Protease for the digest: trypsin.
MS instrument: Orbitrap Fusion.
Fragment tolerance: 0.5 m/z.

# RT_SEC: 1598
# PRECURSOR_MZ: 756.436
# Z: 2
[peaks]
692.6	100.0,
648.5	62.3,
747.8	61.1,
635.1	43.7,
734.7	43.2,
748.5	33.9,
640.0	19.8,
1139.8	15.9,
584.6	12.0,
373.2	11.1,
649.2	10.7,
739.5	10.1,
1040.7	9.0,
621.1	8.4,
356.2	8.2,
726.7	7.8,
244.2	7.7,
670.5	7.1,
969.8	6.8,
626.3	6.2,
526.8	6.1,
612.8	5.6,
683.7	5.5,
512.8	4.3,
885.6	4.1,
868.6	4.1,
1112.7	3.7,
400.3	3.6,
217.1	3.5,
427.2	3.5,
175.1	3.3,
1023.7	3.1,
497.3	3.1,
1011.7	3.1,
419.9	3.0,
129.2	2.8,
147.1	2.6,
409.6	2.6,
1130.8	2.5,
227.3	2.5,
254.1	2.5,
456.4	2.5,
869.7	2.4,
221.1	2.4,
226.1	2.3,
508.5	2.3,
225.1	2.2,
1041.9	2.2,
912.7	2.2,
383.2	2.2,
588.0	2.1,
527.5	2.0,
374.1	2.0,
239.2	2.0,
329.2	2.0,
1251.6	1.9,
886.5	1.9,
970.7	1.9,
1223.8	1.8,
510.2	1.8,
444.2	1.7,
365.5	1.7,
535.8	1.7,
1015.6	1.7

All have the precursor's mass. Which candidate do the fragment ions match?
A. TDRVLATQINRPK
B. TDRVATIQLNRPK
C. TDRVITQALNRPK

It is B, TDRVATIQLNRPK. For the b and y ions, the match counts are 12 for A, 14 for B and 12 for C.

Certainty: very strong
Peak assignments: 129.2 [y1-H2O]; 147.1 [y1]; 217.1 [b2]; 227.3 [y2-NH3]; 244.2 [y2]; 356.2 [b3-NH3]; 373.2 [b3]; 374.1 [b3 13C]; 400.3 [y3]; 497.3 [y4-NH3]; 635.1 [b11^2]; 648.5 [y11^2]; 739.5 [b7-H2O]; 747.8 [prec-H2O^2]; 885.6 [b8]; 886.5 [b8 13C]; 969.8 [y8]; 1023.7 [y9-NH3]; 1040.7 [y9]; 1041.9 [y9 13C]; 1112.7 [b10]; 1139.8 [y10]